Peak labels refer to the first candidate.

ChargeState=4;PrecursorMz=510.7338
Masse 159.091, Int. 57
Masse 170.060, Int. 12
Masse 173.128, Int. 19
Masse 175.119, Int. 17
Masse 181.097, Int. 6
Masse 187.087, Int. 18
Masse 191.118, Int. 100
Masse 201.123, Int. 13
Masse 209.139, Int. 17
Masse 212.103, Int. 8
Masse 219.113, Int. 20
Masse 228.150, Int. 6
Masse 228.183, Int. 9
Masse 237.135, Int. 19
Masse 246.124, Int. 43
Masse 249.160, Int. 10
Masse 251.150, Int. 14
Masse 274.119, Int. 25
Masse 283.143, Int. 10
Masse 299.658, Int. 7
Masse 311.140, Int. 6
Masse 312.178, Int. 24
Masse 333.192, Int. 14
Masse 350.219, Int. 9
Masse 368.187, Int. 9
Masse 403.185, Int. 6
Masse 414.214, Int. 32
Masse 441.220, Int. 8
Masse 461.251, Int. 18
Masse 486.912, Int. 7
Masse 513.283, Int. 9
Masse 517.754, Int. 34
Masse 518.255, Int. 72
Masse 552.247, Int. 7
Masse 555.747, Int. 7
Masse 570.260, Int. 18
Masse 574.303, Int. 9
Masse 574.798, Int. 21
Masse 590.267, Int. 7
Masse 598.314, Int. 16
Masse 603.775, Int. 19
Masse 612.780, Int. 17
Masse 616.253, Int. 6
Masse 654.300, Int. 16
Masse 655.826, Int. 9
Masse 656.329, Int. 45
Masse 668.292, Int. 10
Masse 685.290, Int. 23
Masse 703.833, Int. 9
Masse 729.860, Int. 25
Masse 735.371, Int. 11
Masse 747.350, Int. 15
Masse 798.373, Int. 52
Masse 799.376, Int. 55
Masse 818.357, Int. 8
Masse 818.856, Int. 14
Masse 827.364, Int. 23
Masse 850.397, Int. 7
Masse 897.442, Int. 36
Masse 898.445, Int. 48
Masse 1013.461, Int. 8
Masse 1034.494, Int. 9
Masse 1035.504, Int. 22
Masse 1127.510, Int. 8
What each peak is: 333.192 is y2, 461.251 is y4, 598.314 is y5, 299.658 is y5++, 735.371 is y6, 368.187 is y6++, 850.397 is y7, 1013.461 is y8, 1127.510 is y9, 612.780 is y10++, 654.300 is y11++, 703.833 is y12++, 747.350 is y13++, 827.364 is y14++, 201.123 is b2, 818.856 is b14++, 555.747 is y9-NH3++, 603.775 is y10-H2O++, 818.357 is y14-H2O++, 616.253 is b5-H2O, 173.128 is a2, 403.185 is internal-HHGA, 159.091 is imm(W)
Possible peptides:
  ISWC[Carbamidomethyl]SVT[Dehydrated]PNYDHHGAWK, probability 0.85
Modified residues: carbamidomethylation on C4 and dehydration on T7
Precursor error: -2.3 ppm
Bond coverage: 14 of 16
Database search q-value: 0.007

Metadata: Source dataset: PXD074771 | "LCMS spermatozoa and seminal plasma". The origin of the sample is Equus caballus. Sample conditions: material: spermatozoa (semen pellet). Proteins were proteolysed with trypsin. Note that the data were acquired on Q Exactive HF with HCD fragmentation.